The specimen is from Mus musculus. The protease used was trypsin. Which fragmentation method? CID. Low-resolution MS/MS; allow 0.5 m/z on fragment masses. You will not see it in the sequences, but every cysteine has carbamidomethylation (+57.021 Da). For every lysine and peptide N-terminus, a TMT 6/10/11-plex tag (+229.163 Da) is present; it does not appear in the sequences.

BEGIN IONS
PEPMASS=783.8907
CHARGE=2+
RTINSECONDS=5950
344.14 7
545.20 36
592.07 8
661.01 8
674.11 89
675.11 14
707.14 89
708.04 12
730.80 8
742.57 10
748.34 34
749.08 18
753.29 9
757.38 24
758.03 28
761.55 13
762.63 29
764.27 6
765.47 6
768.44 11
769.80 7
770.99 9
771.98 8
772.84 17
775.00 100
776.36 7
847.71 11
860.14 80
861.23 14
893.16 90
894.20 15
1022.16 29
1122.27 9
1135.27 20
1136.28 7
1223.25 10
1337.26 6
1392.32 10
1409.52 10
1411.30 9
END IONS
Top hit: NTFDADELWAR (prob. 99%)
Mods: only the fixed ones
Molecular formula: C67[13C]4H104N17[15N]O22
Theoretical neutral mass: 1565.7677 Da
Error: -0.6 ppm
Explained intensity: 69%
Cleavages seen: 8 of 10
From protein: Unconventional prefoldin RPB5 interactor (Uri1, Q3TLD5)
Location: 201-211
Organism: Mus musculus
Stretches of unproven order: A5-D6, W9-A10
Fragment annotation:
344.14	b1
545.20	y4
592.07	b3
674.11	y5
675.11	y5 M+1
707.14	b4
708.04	b4 M+1
775.00	p-H2O++
860.14	y7
861.23	y7 M+1
893.16	b6
894.20	b6 M+1
1022.16	b7
1122.27	y9
1135.27	b8
1136.28	b8 M+1
1223.25	y10
1392.32	b10